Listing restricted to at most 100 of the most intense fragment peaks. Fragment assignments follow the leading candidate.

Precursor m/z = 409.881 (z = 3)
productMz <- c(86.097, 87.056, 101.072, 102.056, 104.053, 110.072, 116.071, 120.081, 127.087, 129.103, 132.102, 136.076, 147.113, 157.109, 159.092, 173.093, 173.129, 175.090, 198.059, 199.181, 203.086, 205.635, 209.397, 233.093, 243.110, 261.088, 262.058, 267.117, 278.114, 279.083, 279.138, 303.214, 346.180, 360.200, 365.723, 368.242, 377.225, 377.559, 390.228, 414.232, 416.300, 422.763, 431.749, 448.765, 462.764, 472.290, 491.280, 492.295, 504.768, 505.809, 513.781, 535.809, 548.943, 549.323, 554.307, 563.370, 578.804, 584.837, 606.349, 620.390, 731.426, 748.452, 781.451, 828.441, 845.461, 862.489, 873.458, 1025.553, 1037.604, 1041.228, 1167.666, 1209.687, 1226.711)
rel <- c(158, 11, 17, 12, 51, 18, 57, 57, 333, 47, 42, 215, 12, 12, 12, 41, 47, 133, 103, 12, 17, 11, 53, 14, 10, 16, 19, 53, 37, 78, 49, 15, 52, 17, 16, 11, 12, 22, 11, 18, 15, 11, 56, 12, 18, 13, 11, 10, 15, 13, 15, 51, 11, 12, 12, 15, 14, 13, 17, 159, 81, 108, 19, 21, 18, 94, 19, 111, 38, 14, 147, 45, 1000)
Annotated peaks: 86.097 (L/I immonium), 87.056 (N immonium), 101.072 (Q immonium), 104.053 (M immonium), 120.081 (F immonium), 129.103 (y1-18), 136.076 (Y immonium), 147.113 (y1), 175.090 (a2), 203.086 (b2), 303.214 (y2), 416.300 (y3), 431.749 (y7^2), 504.768 (y8-17^2), 563.370 (y4), 578.804 (y9^2), 620.390 (y5), 731.426 (y6-17), 748.452 (y6), 845.461 (y7-17), 862.489 (y7), 1025.553 (y8)
Leading candidate: AMYNQGFIRK (99%)
Formula: C55H86N16O14S
Matched intensity: 34%
Backbone bonds with an ion: 9 of 9
From protein: NADH dehydrogenase [ubiquinone] 1 alpha subcomplex subunit 10, mitochondrial (NDUFA10, O95299)
Protein positions: 172-181
Measured neutral mass: 1226.621 Da

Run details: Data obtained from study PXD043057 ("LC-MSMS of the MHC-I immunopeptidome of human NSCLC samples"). organism=Homo sapiens. Sample details: material: lung tumor tissue; clinical group: non-small cell lung carcinoma; extract: MHC class I immunoprecipitation (W6/32), eluted peptides. The peptides were measured without protease digestion. The mass spectrometer was orbitrap.